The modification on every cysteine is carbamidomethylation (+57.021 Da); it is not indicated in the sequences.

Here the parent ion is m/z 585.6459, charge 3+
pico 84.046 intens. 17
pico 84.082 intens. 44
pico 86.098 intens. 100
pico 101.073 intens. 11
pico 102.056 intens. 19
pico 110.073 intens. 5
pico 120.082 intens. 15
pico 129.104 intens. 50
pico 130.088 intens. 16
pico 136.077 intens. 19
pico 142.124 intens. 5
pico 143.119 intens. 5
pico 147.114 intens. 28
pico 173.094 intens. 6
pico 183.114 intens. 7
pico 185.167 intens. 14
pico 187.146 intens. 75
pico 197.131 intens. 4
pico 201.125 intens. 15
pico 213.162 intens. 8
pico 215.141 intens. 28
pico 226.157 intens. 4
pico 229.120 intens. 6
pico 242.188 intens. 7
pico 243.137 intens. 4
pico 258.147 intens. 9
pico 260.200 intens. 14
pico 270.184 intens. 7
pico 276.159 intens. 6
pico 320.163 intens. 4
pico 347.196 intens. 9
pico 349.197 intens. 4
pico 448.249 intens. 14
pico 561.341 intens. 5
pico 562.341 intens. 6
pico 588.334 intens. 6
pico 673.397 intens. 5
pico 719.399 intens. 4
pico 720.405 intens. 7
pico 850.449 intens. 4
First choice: not identified
Observed mass: 1753.916 Da

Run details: Derived from Borreliella burgdorferi. Recorded for this sample: strain: B31; time: stationary phase; method: Q Exactive.